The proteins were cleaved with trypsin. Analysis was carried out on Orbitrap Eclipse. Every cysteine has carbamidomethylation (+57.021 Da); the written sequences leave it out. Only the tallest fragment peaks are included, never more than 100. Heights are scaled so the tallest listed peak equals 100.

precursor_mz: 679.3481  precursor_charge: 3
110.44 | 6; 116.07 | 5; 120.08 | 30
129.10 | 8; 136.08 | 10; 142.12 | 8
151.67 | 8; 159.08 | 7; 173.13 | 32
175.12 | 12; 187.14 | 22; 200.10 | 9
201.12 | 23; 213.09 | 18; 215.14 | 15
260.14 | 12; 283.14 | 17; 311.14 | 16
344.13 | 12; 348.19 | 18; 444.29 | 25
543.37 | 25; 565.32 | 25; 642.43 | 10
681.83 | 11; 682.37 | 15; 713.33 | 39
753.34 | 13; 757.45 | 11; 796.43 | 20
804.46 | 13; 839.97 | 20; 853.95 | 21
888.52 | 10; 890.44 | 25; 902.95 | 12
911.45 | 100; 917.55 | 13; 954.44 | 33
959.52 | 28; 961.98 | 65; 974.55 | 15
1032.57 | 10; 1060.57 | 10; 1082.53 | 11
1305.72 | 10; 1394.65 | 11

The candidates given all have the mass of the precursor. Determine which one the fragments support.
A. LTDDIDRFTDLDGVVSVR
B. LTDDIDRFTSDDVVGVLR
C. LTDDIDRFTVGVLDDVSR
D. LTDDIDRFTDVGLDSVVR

B, i.e. LTDDIDRFTSDDVVGVLR. How many b and y ions does each candidate match? 9 for A, 13 for B, 9 for C and 9 for D.

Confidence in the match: 0.99
Peak labels:
120.08	imm. F
175.12	y1
187.14	a2
215.14	b2
444.29	y4
543.37	y5
642.43	y6
682.37	y12^2
757.45	y7
796.43	y14^2
853.95	y15^2
902.95	y16-NH3^2
911.45	y16^2
959.52	y9
961.98	y17^2
1060.57	y10